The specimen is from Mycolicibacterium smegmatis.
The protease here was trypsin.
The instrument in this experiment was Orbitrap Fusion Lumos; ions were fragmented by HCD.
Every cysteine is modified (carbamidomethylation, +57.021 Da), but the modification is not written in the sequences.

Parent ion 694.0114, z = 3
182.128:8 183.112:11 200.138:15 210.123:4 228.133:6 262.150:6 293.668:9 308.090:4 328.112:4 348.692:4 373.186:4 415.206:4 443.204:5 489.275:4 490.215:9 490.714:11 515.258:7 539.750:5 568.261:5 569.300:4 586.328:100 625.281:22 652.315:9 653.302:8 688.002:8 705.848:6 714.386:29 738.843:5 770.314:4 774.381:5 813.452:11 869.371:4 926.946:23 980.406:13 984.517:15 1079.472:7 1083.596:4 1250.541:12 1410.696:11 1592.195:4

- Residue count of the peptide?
  19 residues long.

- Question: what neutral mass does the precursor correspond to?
  2079.012 Da; that is (m/z − 1.00728) times 3.

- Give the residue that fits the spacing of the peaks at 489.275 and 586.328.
  Gap of 97.053 observed, consistent with residue mass 97.053 for proline (P).

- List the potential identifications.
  {"QVYAAHPDDVGNVQPNLSR": "firm"}

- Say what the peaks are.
  y5 586.328, y6 714.386, y17++ 926.946, b12-H2O++ 625.281, y9 984.517, a2 200.138, b9-NH3 980.406, b12-NH3 1250.541, y7 813.452, y13 1410.696, b9-H2O++ 13C 490.714, b9-H2O++ 490.215, y5++ 293.668, b6-H2O 652.315, prec-H2O+++ 688.002, b6-NH3 653.302, b5-H2O 515.258, b10-NH3 1079.472, b2 228.133, y2 262.150, y13++ 705.848, b11-H2O++ 568.261, int YAAH 443.204, b14-H2O++ 738.843, b10-H2O++ 539.750, y14++ 774.381, b2-H2O 210.123, y6-H2O++ 348.692, y4 489.275, int PDD 328.112, b3-H2O 373.186, y5-NH3 569.300